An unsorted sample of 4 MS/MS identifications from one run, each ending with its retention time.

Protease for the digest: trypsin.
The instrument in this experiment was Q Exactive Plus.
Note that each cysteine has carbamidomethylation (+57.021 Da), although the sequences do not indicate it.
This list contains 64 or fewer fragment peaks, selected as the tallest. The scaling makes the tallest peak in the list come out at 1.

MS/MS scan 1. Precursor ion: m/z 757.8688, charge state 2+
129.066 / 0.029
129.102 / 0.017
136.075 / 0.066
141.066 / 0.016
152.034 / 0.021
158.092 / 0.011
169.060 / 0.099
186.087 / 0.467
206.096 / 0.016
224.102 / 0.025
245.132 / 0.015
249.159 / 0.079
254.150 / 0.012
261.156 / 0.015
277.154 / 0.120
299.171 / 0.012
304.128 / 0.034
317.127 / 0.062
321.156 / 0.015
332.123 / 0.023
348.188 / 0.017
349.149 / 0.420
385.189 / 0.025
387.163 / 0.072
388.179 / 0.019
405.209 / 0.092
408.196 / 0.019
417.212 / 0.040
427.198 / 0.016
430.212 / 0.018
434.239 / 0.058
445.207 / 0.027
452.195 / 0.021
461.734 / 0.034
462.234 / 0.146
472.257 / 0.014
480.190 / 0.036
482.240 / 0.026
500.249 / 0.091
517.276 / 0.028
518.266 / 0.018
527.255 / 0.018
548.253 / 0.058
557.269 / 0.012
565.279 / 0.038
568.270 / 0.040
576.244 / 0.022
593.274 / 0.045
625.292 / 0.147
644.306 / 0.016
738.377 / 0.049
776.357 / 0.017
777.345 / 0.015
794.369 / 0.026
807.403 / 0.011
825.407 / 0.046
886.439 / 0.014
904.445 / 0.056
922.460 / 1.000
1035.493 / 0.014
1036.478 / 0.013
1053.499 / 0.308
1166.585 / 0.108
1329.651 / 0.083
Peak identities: y2 +NK at 261.16; y3 +S at 348.19; y4 +G at 405.21; y5 +Y at 568.27; y6 +G at 625.29; y7 +I at 738.38; y8 +S at 825.41; y9 +P at 922.46; y9^2 at 461.73; y10 +M at 1053.50; y10^2 at 527.26; y11 +L at 1166.59; y12 +Y at 1329.65; b2 +GQ at 186.09; b3 +Y at 349.15; b4 +L at 462.23; b5 +M at 593.27; y1-H2O at 129.10; y4-NH3 at 388.18; y8-H2O at 807.40; y9-H2O at 904.45; y10-H2O at 1035.49; y10-NH3 at 1036.48; b2-NH3 at 169.06; b3-NH3 at 332.12; b4-NH3 at 445.21; b5-NH3 at 576.24; a2 at 158.09; a3 at 321.16; a4 at 434.24; a5 at 565.28; internal LM at 245.13; internal YL-CO at 249.16; internal YL at 277.15; internal YLM at 408.20; immonium Y at 136.08
Assignment: GQYLMPSIGYGSNK, very strong, 99%
Retention time: 34.7 min

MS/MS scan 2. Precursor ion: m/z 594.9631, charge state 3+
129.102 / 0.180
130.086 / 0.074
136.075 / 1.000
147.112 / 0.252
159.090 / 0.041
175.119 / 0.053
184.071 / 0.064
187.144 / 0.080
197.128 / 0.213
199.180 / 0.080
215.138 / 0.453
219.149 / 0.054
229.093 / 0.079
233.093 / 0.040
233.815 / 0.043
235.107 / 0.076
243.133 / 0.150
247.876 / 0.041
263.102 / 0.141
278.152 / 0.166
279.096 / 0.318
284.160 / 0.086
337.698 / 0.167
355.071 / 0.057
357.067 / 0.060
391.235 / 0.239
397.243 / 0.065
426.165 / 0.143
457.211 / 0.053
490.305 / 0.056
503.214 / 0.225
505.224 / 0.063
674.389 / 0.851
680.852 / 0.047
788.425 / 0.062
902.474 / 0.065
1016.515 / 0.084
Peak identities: y1 +K at 147.11; y2 +M at 278.15; y3 +L at 391.24; y4 +V at 490.31; y6 +PS at 674.39; y6^2 at 337.70; y7 +N at 788.43; y8 +N at 902.47; y9 +N at 1016.52; b2 +EL at 243.13; y1-H2O at 129.10; y1-NH3 at 130.09; b4-H2O at 503.21; a2 at 215.14; internal NN at 229.09; internal DF-CO at 235.11; internal DF at 263.10; internal YD at 279.10; internal PSV at 284.16; internal PSVL at 397.24; internal YDF at 426.17; immonium Y at 136.08
Assignment: ELYDFVNNNPSVLMK, very strong, 99%
Retention time: 44.4 min

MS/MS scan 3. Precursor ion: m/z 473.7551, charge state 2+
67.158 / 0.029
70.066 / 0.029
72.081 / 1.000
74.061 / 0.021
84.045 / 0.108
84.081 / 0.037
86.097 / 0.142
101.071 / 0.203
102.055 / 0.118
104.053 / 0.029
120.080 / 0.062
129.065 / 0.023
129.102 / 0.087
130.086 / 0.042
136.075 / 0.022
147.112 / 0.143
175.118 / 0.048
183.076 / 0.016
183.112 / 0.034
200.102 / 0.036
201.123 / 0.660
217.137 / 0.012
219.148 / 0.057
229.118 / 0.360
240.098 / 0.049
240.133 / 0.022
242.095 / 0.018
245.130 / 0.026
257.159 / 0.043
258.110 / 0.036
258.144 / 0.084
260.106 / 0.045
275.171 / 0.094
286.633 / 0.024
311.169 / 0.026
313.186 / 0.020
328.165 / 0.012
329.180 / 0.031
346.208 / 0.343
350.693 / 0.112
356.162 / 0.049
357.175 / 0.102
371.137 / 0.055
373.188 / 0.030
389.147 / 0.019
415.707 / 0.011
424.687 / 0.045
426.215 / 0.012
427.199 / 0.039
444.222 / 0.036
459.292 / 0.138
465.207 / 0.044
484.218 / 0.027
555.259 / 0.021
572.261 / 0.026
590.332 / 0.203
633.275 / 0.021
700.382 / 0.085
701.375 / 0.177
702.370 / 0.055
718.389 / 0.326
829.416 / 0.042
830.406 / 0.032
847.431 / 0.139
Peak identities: y1 +K at 147.11; y2 +Q at 275.17; y3 +A at 346.21; y4 +I at 459.29; y5 +M at 590.33; y6 +Q at 718.39; b2 +ID at 229.12; b3 +Q at 357.18; y1-H2O at 129.10; y1-NH3 at 130.09; y2-H2O at 257.16; y2-NH3 at 258.14; a2 at 201.12; a3 at 329.18; internal AQ at 200.10; internal MI-CO at 217.14; internal MI at 245.13; internal QM at 260.11; internal IAQ at 313.19; internal QMI at 373.19; immonium Q-NH3 at 84.05; immonium K-NH3 at 84.08; immonium L/I at 86.10; immonium Q at 101.07; immonium M at 104.05
Assignment: IDQMIAQK, very strong, 99%
Retention time: 14.9 min

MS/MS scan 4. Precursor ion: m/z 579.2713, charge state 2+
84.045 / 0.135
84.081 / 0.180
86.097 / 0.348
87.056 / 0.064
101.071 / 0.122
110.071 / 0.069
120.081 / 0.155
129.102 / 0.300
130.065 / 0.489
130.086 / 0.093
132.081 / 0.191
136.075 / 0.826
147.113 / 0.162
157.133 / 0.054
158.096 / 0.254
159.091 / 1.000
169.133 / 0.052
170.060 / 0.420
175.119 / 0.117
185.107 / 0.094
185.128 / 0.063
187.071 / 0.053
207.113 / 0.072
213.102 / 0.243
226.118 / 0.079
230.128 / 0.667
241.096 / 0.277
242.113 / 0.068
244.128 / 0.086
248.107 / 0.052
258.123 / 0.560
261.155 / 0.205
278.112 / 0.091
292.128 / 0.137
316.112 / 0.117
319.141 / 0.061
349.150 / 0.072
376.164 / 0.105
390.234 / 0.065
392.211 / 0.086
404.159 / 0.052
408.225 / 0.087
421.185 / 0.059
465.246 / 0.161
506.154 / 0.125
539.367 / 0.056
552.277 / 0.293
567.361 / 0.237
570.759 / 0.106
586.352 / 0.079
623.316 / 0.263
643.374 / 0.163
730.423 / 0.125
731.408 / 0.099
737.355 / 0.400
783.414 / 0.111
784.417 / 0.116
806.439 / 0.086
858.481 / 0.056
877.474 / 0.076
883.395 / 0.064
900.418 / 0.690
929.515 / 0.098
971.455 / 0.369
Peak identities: y1 +K at 147.11; y2 +N at 261.16; y3 +F at 408.23; y4 +G at 465.25; y5 +S at 552.28; y6 +A at 623.32; y7 +N at 737.36; y8 +Y at 900.42; y9 +A at 971.46; b2 +WA at 258.12; b3 +Y at 421.19; y1-H2O at 129.10; y1-NH3 at 130.09; y2-NH3 at 244.13; y8-NH3 at 883.40; a2 at 230.13; precursor-NH3^2 at 570.76; internal YN at 278.11; internal SGF at 292.13; internal GFN at 319.14; internal AYN at 349.15; immonium K-NH3 at 84.08; immonium N at 87.06; immonium F at 120.08; immonium Y at 136.08; immonium W at 159.09
Assignment: WAYNASGFNK, very strong, 99%
Retention time: 27.3 min